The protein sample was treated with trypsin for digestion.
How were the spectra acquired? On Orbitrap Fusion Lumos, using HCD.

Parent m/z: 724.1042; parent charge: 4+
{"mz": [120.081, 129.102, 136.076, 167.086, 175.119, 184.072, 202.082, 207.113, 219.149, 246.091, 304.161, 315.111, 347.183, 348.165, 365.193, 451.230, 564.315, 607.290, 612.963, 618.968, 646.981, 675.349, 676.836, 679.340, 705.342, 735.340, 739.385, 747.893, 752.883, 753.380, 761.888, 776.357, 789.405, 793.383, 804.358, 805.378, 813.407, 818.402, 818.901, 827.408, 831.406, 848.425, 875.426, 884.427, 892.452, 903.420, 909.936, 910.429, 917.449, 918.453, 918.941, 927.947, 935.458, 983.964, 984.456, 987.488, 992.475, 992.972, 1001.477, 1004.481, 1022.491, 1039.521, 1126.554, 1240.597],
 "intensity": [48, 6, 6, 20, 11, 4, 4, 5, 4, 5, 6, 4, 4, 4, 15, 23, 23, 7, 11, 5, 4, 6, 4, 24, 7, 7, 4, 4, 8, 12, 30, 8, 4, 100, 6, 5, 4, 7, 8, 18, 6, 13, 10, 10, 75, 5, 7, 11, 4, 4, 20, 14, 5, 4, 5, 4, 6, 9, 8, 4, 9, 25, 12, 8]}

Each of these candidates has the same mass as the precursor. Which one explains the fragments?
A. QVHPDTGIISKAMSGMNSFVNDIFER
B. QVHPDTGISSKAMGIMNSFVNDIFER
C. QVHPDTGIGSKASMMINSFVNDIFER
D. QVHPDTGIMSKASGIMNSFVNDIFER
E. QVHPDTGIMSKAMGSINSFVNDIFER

Answer: B
Looking at matched b and y ions, we get 19 for A, 23 for B, 20 for C, 21 for D and 18 for E.

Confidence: 0.99
Peak identities:
* 120.081 = Imm-F
* 175.119 = y1
* 184.072 = int NS-H2O
* 202.082 = int NS
* 246.091 = int MN
* 304.161 = y2
* 347.183 = b3-H2O
* 348.165 = b3-NH3
* 365.193 = b3
* 451.230 = y3
* 564.315 = y4
* 618.968 = b18^3
* 676.836 = b13^2
* 679.340 = y5
* 705.342 = b14^2
* 735.340 = b7
* 752.883 = b15-H2O^2
* 753.380 = b15-NH3^2
* 761.888 = b15^2
* 776.357 = y6-NH3
* 793.383 = y6
* 818.402 = b16-H2O^2
* 818.901 = b16-NH3^2
* 827.408 = b16^2
* 831.406 = b8-NH3
* 848.425 = b8
* 875.426 = y7-NH3
* 884.427 = b17^2
* 892.452 = y7
* 917.449 = b9-H2O
* 918.941 = b18-H2O^2
* 927.947 = b18^2
* 935.458 = b9
* 992.475 = b19-H2O^2
* 992.972 = b19-NH3^2
* 1001.477 = b19^2
* 1004.481 = b10-H2O
* 1022.491 = b10
* 1039.521 = y8
* 1126.554 = y9
* 1240.597 = y10